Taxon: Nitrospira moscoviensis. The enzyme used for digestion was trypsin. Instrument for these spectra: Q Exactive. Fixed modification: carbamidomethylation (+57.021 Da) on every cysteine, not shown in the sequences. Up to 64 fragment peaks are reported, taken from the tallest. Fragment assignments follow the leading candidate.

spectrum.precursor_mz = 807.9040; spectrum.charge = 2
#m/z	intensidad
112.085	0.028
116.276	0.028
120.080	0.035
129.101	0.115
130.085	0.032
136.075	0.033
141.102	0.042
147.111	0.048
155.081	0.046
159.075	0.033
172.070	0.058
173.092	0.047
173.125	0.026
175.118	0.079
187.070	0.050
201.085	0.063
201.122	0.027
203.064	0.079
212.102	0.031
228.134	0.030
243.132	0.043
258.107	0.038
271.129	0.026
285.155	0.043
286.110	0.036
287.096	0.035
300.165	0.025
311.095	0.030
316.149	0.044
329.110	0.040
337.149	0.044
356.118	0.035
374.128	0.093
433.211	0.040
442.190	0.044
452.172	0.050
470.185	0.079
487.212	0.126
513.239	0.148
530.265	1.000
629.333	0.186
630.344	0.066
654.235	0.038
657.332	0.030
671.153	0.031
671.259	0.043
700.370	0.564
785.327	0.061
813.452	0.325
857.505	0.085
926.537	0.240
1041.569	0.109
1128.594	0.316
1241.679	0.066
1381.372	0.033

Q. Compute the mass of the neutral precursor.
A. Take the m/z, subtract 1.00728, multiply what remains by 2, and you get 1613.793 Da.

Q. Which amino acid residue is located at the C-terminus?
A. Arginine (R)

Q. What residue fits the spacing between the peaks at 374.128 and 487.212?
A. A residue mass of 113.084, that of leucine or isoleucine (L/I), matches the observed gap of 113.084.

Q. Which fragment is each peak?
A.
ion	m/z
y_1 +R	175.118
y_5	433.211
y_6 +P	530.265
y_7 +V	629.333
y_8 +A	700.370
y_9 +I	813.452
y_10 +L	926.537
y_11 +D	1041.569
y_12 +S	1128.594
y_13 +L	1241.679
b_2 +SD	203.064
b_4 +GN	374.128
b_5 +L	487.212
y_6-NH3	513.239
b_4-H2O	356.118
b_5-NH3	470.185
b_7-H2O	671.259
b_8-NH3	785.327
int. PG	155.081
int. GN	172.070
int. LS	201.122
int. PGG	212.102
int. NL	228.134
int. GNL	285.155
int. DGN	287.096
int. LSD	316.149
Imm-R-NH3	112.085

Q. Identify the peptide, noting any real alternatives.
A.
1. SDGNLSDLIAVPGGGSR, 99%